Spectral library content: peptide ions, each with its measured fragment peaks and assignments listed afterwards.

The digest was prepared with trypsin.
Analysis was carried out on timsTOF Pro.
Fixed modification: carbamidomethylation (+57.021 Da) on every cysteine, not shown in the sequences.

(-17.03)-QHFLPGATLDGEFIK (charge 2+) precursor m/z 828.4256
222.102 7
242.184 6 y2-H2O
268.162 9
289.156 6
336.162 10
368.170 8 a3
391.209 9
396.164 100 b3
431.135 7
481.257 30 a4
509.251 29 b4
520.823 7
555.280 10
560.241 8
575.309 10 y5-H2O
591.276 6
591.292 10
593.328 21 y5
606.298 13 b5
615.282 7
619.285 6
619.742 7
622.842 6
633.244 6
639.714 10
655.324 9
658.216 8
661.774 7
663.315 11 b6
664.342 6
674.316 7
676.413 9
703.371 10
707.814 7
708.356 36 y6
723.319 6
737.891 7
746.383 6
754.375 8
763.339 6
766.831 6
768.400 8
773.914 7
778.341 6
792.358 7
795.416 6
795.863 6
798.337 9
819.408 10 precursor-H2O(2+)
820.470 9
820.866 7
830.423 16
830.450 7
922.485 40 y8
994.522 7
1009.343 8
1088.213 9
1147.602 54 y11
1148.598 77 y11 M+1
1149.572 6
1260.677 13 y12
1407.736 8 y13
1654.839 89
1655.721 39
Confidence: secure, 99%

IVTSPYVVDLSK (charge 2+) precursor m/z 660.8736
234.143 5 y2
256.171 5
261.123 14
343.209 5
347.227 5 y3
360.188 17 internal-PYV
370.213 4
415.229 4
431.266 5
459.257 8 internal-PYVV
461.248 5
462.255 25 y4
488.728 5
493.222 6
506.779 20
524.281 28
533.297 4
546.295 7
548.272 6
548.296 7
556.284 6
557.302 11
560.300 5
561.321 26 y5
571.665 5
572.312 11
574.281 28 internal-PYVVD
579.271 4
588.302 8
593.298 4
605.823 7
610.267 5
625.294 5
629.332 6
629.751 4
647.343 10
652.369 6 precursor-NH3(2+)
653.360 8
671.380 9
687.372 8 internal-PYVVDL
690.346 5
703.406 8
704.321 4
746.409 6
763.361 10
768.428 9
768.432 46
775.397 6
823.455 9 y7
824.454 16
850.465 6
875.437 6
903.495 6
915.497 13
920.504 100 y8
925.487 4
937.512 6
1007.540 40 y9
1012.555 29
1048.541 5
1108.587 89 y10
1113.596 8
1207.651 7 y11
1320.623 17
Confidence: secure, 99%

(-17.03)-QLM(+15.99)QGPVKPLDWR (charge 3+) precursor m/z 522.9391
256.163 6
265.146 6
294.104 5
295.150 5
324.200 5
326.173 6
333.575 7
335.647 6
336.199 5
339.658 9
346.137 6
361.197 45 y2
363.130 10
372.158 11 b3
372.200 8
377.051 5
381.139 6
396.194 7
398.721 6 y6-H2O(2+)
399.153 6
400.218 6
402.726 8
417.168 9
427.134 6
432.197 8
449.235 24
451.240 7
457.266 6 y7(2+)
465.243 6
476.222 21 y3
487.097 8
494.213 7
496.598 7
501.605 6 precursor-CH4SO(3+)
504.242 7
505.793 8 y8(2+)
534.296 13 y9(2+)
551.245 6
559.765 6
589.282 12
589.305 6 y4
605.274 11
613.791 5
644.335 6
661.274 22
661.374 7
662.368 5
672.857 10
677.810 15
678.306 100
685.343 11
686.358 95 y5
707.390 7
791.387 49
802.354 8
814.450 5 y6
913.523 19 y7
938.454 36
1008.462 7
1025.480 9
1154.520 10
1179.616 18
1317.583 15
1337.672 25
Confidence: secure, 99%

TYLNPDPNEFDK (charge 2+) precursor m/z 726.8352
237.123 18 a2
265.118 9 b2
360.188 3 b3-H2O
378.201 11 b3
389.247 4
430.211 3
439.074 3
447.223 6
455.141 3
460.214 2
492.243 4 b4
520.236 3 y4-H2O
521.209 3
525.270 3
538.255 9 y4
553.227 5 internal-PDPNE
563.211 3
566.228 3
569.155 3
582.234 4
603.241 7 internal-PNEFD
611.250 3
615.289 12
652.787 6
657.770 9
660.727 3
663.257 3
673.218 4
673.269 5
681.779 3
687.760 3
688.217 3
695.812 3
700.319 10
704.279 10
720.300 4
721.302 4
732.325 6 y6-NH3
749.344 71 y6
749.373 8
763.340 5
864.370 11 y7
932.342 3
945.435 3
951.472 5
952.457 6
961.423 100 y8
962.457 3
1025.332 4
1027.499 16
1075.466 21 y9
1188.555 9 y10
1200.526 3
1207.485 4
1304.532 18
1346.518 9
1364.509 14
1389.526 5
1399.637 8
1408.553 11
1417.622 19
1435.636 16
1451.547 5
2178.491 4
Confidence: secure, 99%

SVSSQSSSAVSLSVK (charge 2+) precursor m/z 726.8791
238.120 9
361.150 8
367.049 9
375.258 9
390.929 11
394.154 11
396.182 10
436.175 8
453.115 11
480.125 40
486.197 13
512.748 15
513.218 10
522.265 8
527.612 12
528.138 10
533.324 16 y5
546.796 9 y11(2+)
556.782 11
575.253 11
575.795 9
586.254 13
588.338 15
595.285 9
611.121 10
616.317 15
641.753 9
646.799 11
654.303 11
664.313 9
665.330 9
667.811 9
671.352 20
672.311 9
682.816 10
683.315 19
683.346 10
690.313 9
690.850 10
691.394 16
695.315 13
703.438 12 y7
705.443 9
706.336 10
717.376 14
717.818 9
719.805 16
757.406 8
758.407 15
773.400 12
790.472 19 y8
820.434 23
877.494 22 y9
884.443 9
937.451 9
948.494 24
958.478 8
959.478 11
964.525 67 y10
1077.569 8
1093.573 9
1181.628 9
1266.637 15 y13
1454.665 100
Confidence: secure, 99%